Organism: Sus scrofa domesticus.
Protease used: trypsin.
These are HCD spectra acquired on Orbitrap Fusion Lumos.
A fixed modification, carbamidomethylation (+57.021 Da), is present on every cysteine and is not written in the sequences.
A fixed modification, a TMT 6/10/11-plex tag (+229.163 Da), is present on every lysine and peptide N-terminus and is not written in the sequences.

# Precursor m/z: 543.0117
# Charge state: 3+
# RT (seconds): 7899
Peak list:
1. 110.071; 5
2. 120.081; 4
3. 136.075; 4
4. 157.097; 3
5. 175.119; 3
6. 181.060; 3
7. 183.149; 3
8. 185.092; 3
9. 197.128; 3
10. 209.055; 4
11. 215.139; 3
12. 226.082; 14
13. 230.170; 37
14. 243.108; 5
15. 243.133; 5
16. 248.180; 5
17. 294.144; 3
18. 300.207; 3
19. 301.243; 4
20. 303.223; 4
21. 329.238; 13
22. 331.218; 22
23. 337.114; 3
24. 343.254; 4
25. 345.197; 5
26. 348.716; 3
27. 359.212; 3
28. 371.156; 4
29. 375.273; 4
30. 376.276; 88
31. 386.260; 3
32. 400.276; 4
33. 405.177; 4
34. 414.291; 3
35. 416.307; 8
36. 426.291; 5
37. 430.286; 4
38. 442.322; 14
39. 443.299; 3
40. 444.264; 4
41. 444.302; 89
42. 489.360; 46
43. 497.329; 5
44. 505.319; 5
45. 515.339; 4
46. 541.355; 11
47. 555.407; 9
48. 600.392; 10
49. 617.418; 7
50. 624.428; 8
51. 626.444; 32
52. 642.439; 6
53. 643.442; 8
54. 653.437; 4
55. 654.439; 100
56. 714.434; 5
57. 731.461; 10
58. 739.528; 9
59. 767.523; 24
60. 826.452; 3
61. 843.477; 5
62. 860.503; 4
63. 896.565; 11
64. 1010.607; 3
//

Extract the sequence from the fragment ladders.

The precursor sits at m/z 543.0117 with charge 3+, so the neutral mass is 1626.013 Da.

Start at 19.018 (water plus a proton) and follow the y series from the C-terminus:
y1 376.276: +357.258 = K(+229.16)
y2 489.360: +113.084 = L/I
y3 617.418: +128.058 = Q
y4 731.461: +114.043 = N
y5 860.503: +129.042 = E
Step from the final y ion to the whole peptide (MH+): 766.52 = unidentified residues

b series (read from the N-terminus; start 1.007, a proton):
b1 331.218: +330.211 = T with the terminal +229.16
b2 444.302: +113.084 = L/I
b3 541.355: +97.053 = P
b4 654.439: +113.084 = L/I
b5 767.523: +113.084 = L/I
b6 896.565: +129.042 = E
b7 1010.607: +114.042 = N
Subtracting water and the last b ion from MH+: 598.40 = unidentified residues

TLPLLENQIK matches; calculated mass 1626.012 Da. The mass differences alone cannot distinguish L from I.

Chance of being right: 99%
Peak identities: 376.276 (y1), 489.360 (y2), 617.418 (y3), 731.461 (y4), 860.503 (y5), 331.218 (b1), 444.302 (b2), 541.355 (b3), 654.439 (b4), 767.523 (b5), 896.565 (b6), 1010.607 (b7), 600.392 (y3-NH3), 714.434 (y4-NH3), 843.477 (y5-NH3), 426.291 (b2-H2O), 303.223 (a1), 416.307 (a2), 626.444 (a4), 739.528 (a5), 215.139 (int(LE-CO)), 243.108 (int(NQ)), 243.133 (int(LE)), 230.170 (tag ion)